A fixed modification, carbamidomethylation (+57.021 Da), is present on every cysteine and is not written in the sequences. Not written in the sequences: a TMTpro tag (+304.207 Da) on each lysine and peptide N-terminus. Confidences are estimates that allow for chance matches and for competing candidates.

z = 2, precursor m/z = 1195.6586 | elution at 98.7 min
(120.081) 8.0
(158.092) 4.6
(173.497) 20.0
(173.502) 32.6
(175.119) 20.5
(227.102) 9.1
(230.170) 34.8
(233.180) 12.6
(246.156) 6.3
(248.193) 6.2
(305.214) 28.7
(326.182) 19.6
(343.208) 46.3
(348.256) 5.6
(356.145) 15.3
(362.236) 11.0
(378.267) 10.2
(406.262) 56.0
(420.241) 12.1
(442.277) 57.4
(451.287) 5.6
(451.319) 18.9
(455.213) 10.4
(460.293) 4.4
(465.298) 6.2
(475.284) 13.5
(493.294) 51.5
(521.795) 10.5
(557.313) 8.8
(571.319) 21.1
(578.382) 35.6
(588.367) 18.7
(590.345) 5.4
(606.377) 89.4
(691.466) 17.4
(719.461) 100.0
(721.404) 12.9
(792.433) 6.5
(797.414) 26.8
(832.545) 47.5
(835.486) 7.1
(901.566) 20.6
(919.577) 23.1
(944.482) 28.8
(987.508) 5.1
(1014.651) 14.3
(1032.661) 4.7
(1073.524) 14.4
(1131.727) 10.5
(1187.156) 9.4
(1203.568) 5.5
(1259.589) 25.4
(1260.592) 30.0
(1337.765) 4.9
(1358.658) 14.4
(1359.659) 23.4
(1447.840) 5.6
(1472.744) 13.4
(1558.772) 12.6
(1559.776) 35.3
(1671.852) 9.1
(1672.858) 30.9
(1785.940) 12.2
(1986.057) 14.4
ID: TSLILSLVGEEFPEEVPAR (0.99)
Molecular formula: C102[13C]7H177N23[15N]2O34 | Explained intensity: 74% | Source protein: Mitochondrial Rho GTPase 2 (Rhot2, Q7TSA0) | Protein's organism: Rattus norvegicus | Observed mass: 2389.303 Da | Order not shown by the fragments: G9-E10, P13-E14
Assignments: 120.081 [immonium F], 158.092 [y1-NH3], 175.119 [y1], 227.102 [int(PE)], 246.156 [y2], 305.214 [intact tag], 326.182 [y3-NH3], 343.208 [y3], 356.145 [int(PEE)], 378.267 [a1], 406.262 [b1], 442.277 [y4], 455.213 [int(PEEV)], 465.298 [a2], 475.284 [b2-H2O], 493.294 [b2], 571.319 [y5], 578.382 [a3], 588.367 [b3-H2O], 606.377 [b3], 691.466 [a4], 719.461 [b4], 797.414 [y7], 832.545 [b5], 901.566 [b6-H2O], 919.577 [b6], 944.482 [y8], 1014.651 [b7-H2O], 1032.661 [b7], 1073.524 [y9], 1131.727 [b8], 1187.156 [prec-NH3^2+], 1259.589 [y11], 1260.592 [y11 13C], 1358.658 [y12], 1359.659 [y12 13C], 1558.772 [y14], 1671.852 [y15]

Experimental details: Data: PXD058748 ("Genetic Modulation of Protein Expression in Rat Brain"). The specimen is from Rattus norvegicus. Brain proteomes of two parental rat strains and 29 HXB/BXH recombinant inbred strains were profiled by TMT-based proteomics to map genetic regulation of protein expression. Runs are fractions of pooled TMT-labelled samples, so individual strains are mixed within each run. The sample: material: whole brain. The proteins underwent trypsin digestion. Fragmentation: HCD; instrument: Orbitrap Fusion.